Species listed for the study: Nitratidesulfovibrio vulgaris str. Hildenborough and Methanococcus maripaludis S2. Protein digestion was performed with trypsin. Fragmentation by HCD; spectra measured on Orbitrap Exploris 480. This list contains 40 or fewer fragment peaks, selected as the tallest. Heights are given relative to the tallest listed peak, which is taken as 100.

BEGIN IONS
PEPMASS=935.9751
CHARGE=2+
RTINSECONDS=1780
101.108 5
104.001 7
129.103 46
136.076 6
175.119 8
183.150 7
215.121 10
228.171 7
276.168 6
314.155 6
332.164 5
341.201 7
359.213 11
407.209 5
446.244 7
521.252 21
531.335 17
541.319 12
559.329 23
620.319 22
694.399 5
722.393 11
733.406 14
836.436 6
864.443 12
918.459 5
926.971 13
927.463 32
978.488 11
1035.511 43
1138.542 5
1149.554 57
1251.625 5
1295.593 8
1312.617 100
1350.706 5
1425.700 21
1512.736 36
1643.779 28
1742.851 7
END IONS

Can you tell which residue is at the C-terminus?
It is arginine (R).

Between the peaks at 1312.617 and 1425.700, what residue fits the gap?
It works out to 113.083, which fits leucine or isoleucine (L/I) (residue mass 113.084).

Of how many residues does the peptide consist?
16 residues.

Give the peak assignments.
{"y1 +R": 175.12, "y2 +T": 276.17, "y3 +M": 407.21, "y4 +N": 521.25, "y5 +V": 620.32, "y6 +I": 733.41, "y7 +M": 864.44, "y8 +N": 978.49, "y9 +G": 1035.51, "y10 +N": 1149.55, "y11 +Y": 1312.62, "y12 +I": 1425.70, "y13 +S": 1512.74, "y14 +M": 1643.78, "y15 +V": 1742.85, "b2 +KV": 228.17, "b3 +M": 359.21, "b4 +S": 446.24, "b5 +I": 559.33, "b6 +Y": 722.39, "b7 +N": 836.44, "b10 +GNM": 1138.54, "b11 +I": 1251.63, "b12 +V": 1350.71, "y11-17": 1295.59, "b3-18": 341.20, "b5-18": 541.32, "a1": 101.11, "a5": 531.34, "a6": 694.40, "prec-18^2": 926.97, "prec-17^2": 927.46, "MSI-18 internal": 314.16, "MSI internal": 332.16, "immonium Y": 136.08}

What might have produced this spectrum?
KVMSIYNGNMIVNMTR - 99%

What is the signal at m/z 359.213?
m/z 359.213 is labelled b3, which refers to the first 3 residues (KVM), charge 1+.

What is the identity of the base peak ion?
The annotation at m/z 1312.617 is y11, which stands for the last 11 residues (YNGNMIVNMTR), charge 1+.

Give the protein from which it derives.
Elongation factor 2 (fusA, Q6LXI2, Methanococcus maripaludis), residues 540 to 555.

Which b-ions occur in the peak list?
b2, b3, b4, b5, b6, b7, b10, b11 and b12.